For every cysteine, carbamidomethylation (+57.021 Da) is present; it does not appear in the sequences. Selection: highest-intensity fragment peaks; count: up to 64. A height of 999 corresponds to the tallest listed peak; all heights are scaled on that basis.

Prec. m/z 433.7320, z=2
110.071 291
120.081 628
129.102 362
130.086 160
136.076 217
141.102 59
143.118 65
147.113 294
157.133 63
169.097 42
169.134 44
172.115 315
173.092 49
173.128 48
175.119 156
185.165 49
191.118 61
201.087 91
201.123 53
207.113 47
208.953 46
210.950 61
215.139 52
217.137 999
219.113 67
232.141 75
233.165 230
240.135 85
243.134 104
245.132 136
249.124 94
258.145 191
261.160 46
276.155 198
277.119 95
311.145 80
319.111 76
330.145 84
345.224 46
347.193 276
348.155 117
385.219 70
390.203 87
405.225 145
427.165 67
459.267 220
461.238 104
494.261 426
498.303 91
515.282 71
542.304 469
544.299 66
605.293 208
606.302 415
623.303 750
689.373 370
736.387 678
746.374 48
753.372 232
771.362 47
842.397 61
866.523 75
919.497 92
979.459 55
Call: LFM(ox)NIGR
Confidence in the match: strong, 95%
Formula: C38H63N11O10S
Bonds covered: 6 of 6
Precursor neutral mass: 865.449 Da
Peaks accounted for:
175.119 → y1
232.141 → y2
345.224 → y3
459.267 → y4
606.302 → y5
753.372 → y6
261.160 → b2
542.304 → y5-CH4SO
689.373 → y6-CH4SO
233.165 → a2
120.081 → imm. F

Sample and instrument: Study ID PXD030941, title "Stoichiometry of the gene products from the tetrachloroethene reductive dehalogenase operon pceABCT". Proteins were cut into peptides with trypsin. Instrument used: Orbitrap Exploris 480.